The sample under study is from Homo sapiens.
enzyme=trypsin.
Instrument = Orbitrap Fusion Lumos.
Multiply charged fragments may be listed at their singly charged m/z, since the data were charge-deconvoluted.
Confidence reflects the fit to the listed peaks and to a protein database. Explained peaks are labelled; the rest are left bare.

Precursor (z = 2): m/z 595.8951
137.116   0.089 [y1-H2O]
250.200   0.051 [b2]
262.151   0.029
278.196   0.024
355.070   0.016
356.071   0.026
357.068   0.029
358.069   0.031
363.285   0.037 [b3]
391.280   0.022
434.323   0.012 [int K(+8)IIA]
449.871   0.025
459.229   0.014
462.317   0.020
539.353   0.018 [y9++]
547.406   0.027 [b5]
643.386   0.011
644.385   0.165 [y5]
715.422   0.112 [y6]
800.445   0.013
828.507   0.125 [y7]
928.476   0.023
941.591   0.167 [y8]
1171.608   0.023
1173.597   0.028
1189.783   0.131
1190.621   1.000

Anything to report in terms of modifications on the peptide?
Yes, it bears a heavy SILAC label on K2, a heavy SILAC label on R9 and a heavy SILAC label on K10.

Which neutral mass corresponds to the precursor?
1189.776 Da, which is the difference m/z − 1.00728 multiplied by 2.

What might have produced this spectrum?
IK(+8)IIAPPER(+10)K(+8)
Conf.: 99%
Close rivals: n/a

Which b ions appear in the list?
b2, b3 and b5.

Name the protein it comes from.
Actin, cytoplasmic 2 (ACTG1, P63261), residues 327 to 336 (shared; other genes: 6).

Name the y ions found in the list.
y5, y6, y7, y8 and y9.